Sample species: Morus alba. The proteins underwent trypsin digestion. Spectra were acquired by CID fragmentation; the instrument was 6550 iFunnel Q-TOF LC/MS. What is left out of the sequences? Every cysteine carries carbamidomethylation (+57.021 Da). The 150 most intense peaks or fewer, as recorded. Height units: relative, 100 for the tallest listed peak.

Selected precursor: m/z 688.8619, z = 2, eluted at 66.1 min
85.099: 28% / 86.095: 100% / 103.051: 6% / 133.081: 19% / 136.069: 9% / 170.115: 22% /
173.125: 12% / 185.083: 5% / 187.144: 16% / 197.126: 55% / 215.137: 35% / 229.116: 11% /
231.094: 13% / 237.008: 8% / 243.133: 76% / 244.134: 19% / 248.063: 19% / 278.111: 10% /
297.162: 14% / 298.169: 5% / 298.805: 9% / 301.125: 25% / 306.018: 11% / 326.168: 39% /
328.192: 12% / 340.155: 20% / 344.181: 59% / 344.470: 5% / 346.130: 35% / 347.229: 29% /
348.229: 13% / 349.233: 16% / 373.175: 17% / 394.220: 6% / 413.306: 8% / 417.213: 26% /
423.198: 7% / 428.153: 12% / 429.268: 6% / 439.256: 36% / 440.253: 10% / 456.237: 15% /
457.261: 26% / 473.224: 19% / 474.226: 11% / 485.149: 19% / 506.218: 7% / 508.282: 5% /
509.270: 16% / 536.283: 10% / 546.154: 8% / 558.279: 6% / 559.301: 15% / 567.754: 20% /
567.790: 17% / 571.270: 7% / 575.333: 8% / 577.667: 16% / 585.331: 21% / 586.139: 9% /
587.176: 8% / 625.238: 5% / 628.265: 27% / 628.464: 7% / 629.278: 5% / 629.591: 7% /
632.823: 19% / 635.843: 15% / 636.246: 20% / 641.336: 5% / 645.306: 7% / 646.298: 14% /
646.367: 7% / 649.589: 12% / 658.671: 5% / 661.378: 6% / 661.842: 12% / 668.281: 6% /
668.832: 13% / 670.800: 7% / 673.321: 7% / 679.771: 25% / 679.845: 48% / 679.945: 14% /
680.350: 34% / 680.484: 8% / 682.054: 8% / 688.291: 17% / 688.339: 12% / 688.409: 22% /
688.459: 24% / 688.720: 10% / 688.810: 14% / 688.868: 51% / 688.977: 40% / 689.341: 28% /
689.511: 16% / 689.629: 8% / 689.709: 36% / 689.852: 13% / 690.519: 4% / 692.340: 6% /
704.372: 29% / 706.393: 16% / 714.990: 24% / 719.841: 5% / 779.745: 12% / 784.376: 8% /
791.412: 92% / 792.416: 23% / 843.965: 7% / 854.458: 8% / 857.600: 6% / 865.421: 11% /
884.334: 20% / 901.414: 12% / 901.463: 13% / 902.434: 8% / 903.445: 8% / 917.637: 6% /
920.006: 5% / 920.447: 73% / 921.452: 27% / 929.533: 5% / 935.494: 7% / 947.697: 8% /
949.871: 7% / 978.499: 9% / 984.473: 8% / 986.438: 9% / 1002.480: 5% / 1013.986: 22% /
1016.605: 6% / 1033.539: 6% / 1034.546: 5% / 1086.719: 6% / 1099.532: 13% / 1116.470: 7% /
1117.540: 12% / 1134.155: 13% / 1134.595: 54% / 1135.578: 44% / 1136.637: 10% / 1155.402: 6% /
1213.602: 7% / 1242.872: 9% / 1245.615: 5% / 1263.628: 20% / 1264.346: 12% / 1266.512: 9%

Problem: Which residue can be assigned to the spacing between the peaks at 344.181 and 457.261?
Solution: The spacing of 113.080 matches leucine or isoleucine (L/I), whose residue mass is 113.084.

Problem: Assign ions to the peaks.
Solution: 347.23: y3; 575.33: y5; 704.37: y6; 791.41: y7; 920.45: y8; 1033.54: y9; 1134.60: y10; 567.79: y10++; 1263.63: y11; 243.13: b2; 344.18: b3; 457.26: b4; 901.46: b8; 1117.54: b10; 902.43: y8-H2O; 1245.62: y11-H2O; 326.17: b3-H2O; 439.26: b4-H2O; 784.38: b7-H2O; 1099.53: b10-H2O; 215.14: a2; 429.27: a4; 679.85: p-H2O++; 229.12: int. EV; 473.22: int. ETLE; 86.10: immonium L/I; 244.13: b2 M+1; 348.23: y3 M+1; 474.23: int. ETLE M+1; 680.35: p-H2O++ M+1; 792.42: y7 M+1; 903.45: y8-H2O M+1; 921.45: y8 M+1; 1034.55: y9 M+1

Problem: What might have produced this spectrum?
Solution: IETLESEVESLK - 99%